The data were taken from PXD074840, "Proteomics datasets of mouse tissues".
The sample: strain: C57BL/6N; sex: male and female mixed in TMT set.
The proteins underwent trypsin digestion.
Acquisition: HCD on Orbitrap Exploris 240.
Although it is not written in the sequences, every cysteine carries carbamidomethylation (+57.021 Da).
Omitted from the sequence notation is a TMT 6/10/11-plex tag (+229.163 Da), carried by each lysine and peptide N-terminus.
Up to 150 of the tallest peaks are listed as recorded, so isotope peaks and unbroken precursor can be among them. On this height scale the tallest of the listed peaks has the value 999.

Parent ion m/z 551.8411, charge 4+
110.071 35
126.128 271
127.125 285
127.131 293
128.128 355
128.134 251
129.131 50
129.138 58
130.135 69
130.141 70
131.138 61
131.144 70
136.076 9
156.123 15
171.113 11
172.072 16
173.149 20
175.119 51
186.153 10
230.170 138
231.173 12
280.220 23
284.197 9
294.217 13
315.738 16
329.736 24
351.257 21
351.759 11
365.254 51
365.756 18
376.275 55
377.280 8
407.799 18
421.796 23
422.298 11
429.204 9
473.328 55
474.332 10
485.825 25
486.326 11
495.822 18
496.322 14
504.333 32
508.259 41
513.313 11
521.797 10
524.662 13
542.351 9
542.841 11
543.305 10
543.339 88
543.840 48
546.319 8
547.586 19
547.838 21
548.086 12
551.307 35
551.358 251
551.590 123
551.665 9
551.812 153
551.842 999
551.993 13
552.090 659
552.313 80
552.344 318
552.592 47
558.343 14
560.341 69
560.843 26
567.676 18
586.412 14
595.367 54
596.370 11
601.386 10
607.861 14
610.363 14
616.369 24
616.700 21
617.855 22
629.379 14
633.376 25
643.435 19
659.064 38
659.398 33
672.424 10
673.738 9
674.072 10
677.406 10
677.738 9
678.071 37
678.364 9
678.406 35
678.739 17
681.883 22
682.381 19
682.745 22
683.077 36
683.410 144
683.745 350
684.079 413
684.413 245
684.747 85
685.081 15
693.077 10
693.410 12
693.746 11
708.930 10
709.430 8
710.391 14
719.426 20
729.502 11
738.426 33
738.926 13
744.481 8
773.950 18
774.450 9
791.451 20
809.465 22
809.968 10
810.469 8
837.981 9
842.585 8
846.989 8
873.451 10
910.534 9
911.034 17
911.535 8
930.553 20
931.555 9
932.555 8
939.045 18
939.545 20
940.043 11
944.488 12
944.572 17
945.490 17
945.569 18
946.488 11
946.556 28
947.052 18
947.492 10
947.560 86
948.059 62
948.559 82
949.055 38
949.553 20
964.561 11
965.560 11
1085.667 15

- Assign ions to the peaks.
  {"126.128": "reporter ion", "127.125": "reporter ion", "127.131": "reporter ion", "128.128": "reporter ion", "128.134": "reporter ion", "129.131": "reporter ion", "129.138": "reporter ion", "130.135": "reporter ion", "130.141": "reporter ion", "131.138": "reporter ion", "131.144": "reporter ion", "230.170": "whole tag", "231.173": "whole tag isotope", "294.217": "b1^2+", "329.736": "b2^2+", "365.254": "b3^2+", "365.756": "b3^2+ isotope", "376.275": "y1", "377.280": "y1 isotope", "421.796": "b4^2+", "422.298": "b4^2+ isotope", "485.825": "b5^2+", "486.326": "y2-H2O", "495.822": "y4^2+", "496.322": "y4^2+ isotope", "504.333": "y2", "524.662": "b8^3+", "543.339": "b6^2+", "543.840": "b6^2+ isotope", "547.586": "precursor-NH3^4+", "547.838": "precursor-NH3^4+ isotope", "548.086": "precursor-NH3^4+ 2nd isotope", "551.842": "precursor^4+", "552.090": "precursor^4+ isotope", "552.344": "precursor^4+ 2nd isotope", "552.592": "precursor^4+ 3rd isotope", "560.341": "y5^2+", "560.843": "y5^2+ isotope", "567.676": "b9^3+", "607.861": "b7^2+", "610.363": "b10^3+", "617.855": "y6^2+", "633.376": "y3", "681.883": "y7^2+", "682.381": "y7^2+ isotope", "729.502": "b3", "738.426": "y8^2+", "738.926": "y8^2+ isotope", "773.950": "y9^2+", "774.450": "y9^2+ isotope", "809.465": "y10^2+", "809.968": "y10^2+ isotope", "810.469": "y10^2+ 2nd isotope", "842.585": "b4", "1085.667": "b6"}

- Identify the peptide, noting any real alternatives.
  1. KAALQDEKEQK	99%